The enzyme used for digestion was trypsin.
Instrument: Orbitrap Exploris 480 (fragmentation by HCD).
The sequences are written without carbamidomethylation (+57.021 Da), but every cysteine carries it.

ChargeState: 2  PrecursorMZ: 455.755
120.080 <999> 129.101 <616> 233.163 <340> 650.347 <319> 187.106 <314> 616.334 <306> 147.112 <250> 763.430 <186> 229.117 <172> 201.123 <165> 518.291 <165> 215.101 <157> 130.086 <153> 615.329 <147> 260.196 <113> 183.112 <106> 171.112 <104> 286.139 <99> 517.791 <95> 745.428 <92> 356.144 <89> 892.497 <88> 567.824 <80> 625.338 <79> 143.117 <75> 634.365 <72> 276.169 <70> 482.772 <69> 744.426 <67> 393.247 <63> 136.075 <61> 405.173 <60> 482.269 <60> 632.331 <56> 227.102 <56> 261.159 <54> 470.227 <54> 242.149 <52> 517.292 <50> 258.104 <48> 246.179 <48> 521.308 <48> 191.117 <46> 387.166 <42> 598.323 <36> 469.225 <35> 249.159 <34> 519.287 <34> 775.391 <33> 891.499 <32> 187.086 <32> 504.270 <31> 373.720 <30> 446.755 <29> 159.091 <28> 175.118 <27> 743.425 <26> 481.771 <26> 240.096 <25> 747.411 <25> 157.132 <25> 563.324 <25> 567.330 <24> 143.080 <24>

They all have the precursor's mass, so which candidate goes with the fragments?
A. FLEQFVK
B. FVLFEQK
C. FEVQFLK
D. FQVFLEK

Which one? A, FLEQFVK. Matched b and y fragment ions: 7 for A, 2 for B, 3 for C and 2 for D.

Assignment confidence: secure
Fragment matches:
120.08	immonium F
129.10	y1-H2O
130.09	y1-NH3
147.11	y1
233.16	a2
246.18	y2
261.16	b2
387.17	EQF-H2O internal
393.25	y3
405.17	EQF internal
521.31	y4
632.33	y5-H2O
650.35	y5
763.43	y6